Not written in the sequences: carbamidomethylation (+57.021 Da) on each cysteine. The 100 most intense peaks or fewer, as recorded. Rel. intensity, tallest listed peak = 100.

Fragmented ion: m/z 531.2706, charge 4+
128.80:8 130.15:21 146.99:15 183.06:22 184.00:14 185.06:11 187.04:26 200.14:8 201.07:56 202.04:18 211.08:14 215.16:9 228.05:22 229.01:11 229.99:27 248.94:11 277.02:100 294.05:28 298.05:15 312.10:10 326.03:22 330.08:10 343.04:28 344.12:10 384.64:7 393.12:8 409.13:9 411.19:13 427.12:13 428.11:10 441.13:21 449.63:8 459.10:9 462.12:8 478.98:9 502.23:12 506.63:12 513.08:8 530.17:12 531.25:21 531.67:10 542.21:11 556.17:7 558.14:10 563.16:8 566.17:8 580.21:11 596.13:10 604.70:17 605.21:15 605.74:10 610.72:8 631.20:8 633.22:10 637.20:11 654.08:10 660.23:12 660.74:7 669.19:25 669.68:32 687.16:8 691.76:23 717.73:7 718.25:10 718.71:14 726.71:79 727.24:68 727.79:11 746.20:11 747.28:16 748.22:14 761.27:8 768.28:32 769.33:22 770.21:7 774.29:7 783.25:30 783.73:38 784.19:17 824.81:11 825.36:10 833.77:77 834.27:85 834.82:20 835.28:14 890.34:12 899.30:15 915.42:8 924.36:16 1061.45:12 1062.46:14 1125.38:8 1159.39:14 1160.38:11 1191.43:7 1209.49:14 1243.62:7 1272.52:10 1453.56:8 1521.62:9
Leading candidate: LNDITLDEFHRPETFFK
Confidence: 99%
Next best: none in contention
Calculated monoisotopic mass: 2121.0531 Da | Mass error: +0.1 ppm | Explained intensity: 36% | Bonds covered: 13 of 16 | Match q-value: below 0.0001 | Taxon: Trichodesmium erythraeum | Measured neutral mass: 2121.053 Da
Identified fragments: y1 at 146.99, a2 at 200.14, b2 at 228.05, y2-NH3 at 277.02, y2 at 294.05, b3-NH3 at 326.03, b3 at 343.04, y6^2 at 384.64, b7^2 at 393.12, y3 at 441.13, y4 at 542.21, y13^3 at 556.17, y9^2 at 604.70, y10^2 at 669.68, y11^2 at 726.71, y6 at 768.28, y12-H2O^2 at 774.29, y12^2 at 783.73, y13^2 at 834.27, y14^2 at 890.34, b15^2 at 915.42, y7 at 924.36, y8 or b9 at 1061.45, y9-NH3 at 1191.43

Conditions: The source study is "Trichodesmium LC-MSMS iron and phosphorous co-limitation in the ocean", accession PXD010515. In terms of species, the sample is from Trichodesmium erythraeum IMS101. The sample: strain: IMS101. Cleavage enzyme: trypsin. MS instrument: Orbitrap Fusion. Fragment tolerance: 0.5 m/z.